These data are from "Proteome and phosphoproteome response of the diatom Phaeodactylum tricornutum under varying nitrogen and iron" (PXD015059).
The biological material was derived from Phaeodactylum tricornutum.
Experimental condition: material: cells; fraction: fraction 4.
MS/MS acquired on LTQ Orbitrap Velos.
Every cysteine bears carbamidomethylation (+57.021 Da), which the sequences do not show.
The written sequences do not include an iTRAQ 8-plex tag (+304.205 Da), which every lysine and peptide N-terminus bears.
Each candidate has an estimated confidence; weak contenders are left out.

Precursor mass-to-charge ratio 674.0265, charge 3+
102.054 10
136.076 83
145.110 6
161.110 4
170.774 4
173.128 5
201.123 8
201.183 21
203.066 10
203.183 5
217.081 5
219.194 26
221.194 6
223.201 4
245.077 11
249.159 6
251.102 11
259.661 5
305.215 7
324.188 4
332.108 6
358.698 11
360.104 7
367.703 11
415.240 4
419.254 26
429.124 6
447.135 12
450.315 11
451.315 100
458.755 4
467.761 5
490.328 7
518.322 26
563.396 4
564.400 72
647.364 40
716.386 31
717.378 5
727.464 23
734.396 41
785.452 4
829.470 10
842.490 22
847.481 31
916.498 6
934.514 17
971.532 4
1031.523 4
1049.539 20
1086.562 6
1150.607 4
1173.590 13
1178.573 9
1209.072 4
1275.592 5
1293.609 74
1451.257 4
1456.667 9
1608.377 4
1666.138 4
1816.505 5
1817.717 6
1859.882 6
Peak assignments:
m/z 451.315: y_1
m/z 564.400: y_2
m/z 727.464: y_3
m/z 842.490: y_4
m/z 971.532: y_5
m/z 1086.562: y_6
m/z 1173.590: y_7
m/z 419.254: b_1
m/z 518.322: b_2
m/z 647.364: b_3
m/z 734.396: b_4
m/z 847.481: b_5
m/z 934.514: b_6
m/z 1049.539: b_7
m/z 1178.573: b_8
m/z 1293.609: b_9
m/z 1456.667: b_10
m/z 716.386: b_4-H2O
m/z 829.470: b_5-H2O
m/z 916.498: b_6-H2O
m/z 1031.523: b_7-H2O
m/z 1275.592: b_9-H2O
m/z 490.328: a_2
m/z 173.128: int SL-CO
m/z 201.123: int SL
m/z 203.066: int SD
m/z 217.081: int ES
m/z 245.077: int DE
m/z 332.108: int SDE
m/z 360.104: int DED
m/z 447.135: int SDED
m/z 102.054: Imm-E
m/z 136.076: Imm-Y
m/z 305.215: intact tag
m/z 717.378: b_4-H2O M+1
Top hit: NVESLSDEDYLK, probability 0.99
Elemental formula: C74[13C]14H142N20[15N]2O31
Calculated monoisotopic mass: 2019.0622 Da
Mass error: -2.2 ppm
Explained intensity: 79%
Order taken from the database: none